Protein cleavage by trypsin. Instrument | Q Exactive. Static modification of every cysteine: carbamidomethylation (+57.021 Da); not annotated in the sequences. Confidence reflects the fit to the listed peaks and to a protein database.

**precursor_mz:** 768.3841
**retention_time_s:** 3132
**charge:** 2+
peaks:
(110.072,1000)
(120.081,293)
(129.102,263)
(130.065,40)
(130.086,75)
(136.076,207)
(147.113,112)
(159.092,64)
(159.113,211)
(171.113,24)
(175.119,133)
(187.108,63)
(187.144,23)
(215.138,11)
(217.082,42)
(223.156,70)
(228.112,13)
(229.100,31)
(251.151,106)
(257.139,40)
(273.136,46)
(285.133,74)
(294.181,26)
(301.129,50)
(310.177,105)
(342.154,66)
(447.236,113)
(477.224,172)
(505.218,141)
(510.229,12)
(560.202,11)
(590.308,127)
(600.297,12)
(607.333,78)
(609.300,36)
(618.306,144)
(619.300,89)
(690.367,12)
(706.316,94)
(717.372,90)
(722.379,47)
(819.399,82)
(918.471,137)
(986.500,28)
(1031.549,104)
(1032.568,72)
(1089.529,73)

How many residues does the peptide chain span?
Number of residues: 13.

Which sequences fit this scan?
{"YGFHLVLSGDHYK": "confident, 99%"}

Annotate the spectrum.
110.072: Imm-H; 120.081: Imm-F; 129.102: y1-H2O; 130.086: y1-NH3; 136.076: Imm-Y; 147.113: y1; 223.156: int(HL-CO); 251.151: int(HL); 257.139: int(FH-CO); 273.136: int(HY-CO); 285.133: int(FH); 301.129: int(HY); 310.177: y2; 342.154: int(GFH); 447.236: y3; 477.224: a4; 505.218: b4; 590.308: a5; 600.297: b5-H2O; 618.306: b5; 706.316: y6; 717.372: b6; 819.399: y7; 918.471: y8; 1031.549: y9; 1089.529: b10

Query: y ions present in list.
y1, y2, y3, y6, y7, y8 and y9.

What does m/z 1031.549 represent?
m/z 1031.549 corresponds to y9, i.e. the last 9 residues (LVLSGDHYK), charge 1+.

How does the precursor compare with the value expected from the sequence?
Theory gives m/z 768.3857; the error is then -2.1 ppm.

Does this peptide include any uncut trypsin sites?
No missed cleavages.